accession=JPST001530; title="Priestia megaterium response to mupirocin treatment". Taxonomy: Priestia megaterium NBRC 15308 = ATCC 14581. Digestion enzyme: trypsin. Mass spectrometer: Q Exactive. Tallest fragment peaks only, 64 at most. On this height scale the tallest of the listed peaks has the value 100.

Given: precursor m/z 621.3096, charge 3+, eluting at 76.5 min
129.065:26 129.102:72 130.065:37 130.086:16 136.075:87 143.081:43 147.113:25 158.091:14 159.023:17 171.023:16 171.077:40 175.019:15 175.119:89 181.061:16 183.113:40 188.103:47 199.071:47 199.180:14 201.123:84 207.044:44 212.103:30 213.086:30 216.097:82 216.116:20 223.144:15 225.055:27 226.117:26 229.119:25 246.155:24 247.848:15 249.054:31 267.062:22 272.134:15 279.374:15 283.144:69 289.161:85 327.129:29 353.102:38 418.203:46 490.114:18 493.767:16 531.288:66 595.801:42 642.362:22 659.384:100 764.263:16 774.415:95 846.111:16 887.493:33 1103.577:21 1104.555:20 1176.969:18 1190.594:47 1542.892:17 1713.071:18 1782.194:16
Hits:
* NTEVDLSSEIDKLENR: confident
Modified residues: none
Molecular formula: C76H128N22O32
Error: +0.3 ppm
Intensity explained: 51%
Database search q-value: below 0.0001
Protein: Acetyl-coenzyme A carboxylase carboxyl transferase subunit alpha (accA, A0A0B6ARL6)
Protein's organism: Priestia megaterium
Neutral mass: 1860.907 Da
Order not shown by the fragments: N1-T2, E3-L6, S8-E9
Assigned peaks:
129.065 26 none
129.102 72 none
130.065 37 none
130.086 16 none
136.075 87 none
143.081 43 none
147.113 25 none
158.091 14 y1-NH3
159.023 17 none
171.023 16 none
171.077 40 none
175.019 15 none
175.119 89 y1
181.061 16 none
183.113 40 int. LS-H2O
188.103 47 a2
199.071 47 b2-NH3
199.180 14 none
201.123 84 int. LS
207.044 44 none
212.103 30 none
213.086 30 none
216.097 82 b2
216.116 20 none
223.144 15 none
225.055 27 none
226.117 26 none
229.119 25 int. EV
246.155 24 none
247.848 15 none
249.054 31 none
267.062 22 none
272.134 15 y2-NH3
279.374 15 none
283.144 69 none
289.161 85 y2
327.129 29 b3-H2O
353.102 38 none
418.203 46 y3
490.114 18 none
493.767 16 none
531.288 66 y4
595.801 42 y10++
642.362 22 y5-NH3
659.384 100 y5
764.263 16 none
774.415 95 y6
846.111 16 none
887.493 33 y7
1103.577 21 y9
1104.555 20 none
1176.969 18 none
1190.594 47 y10
1542.892 17 none
1713.071 18 none
1782.194 16 none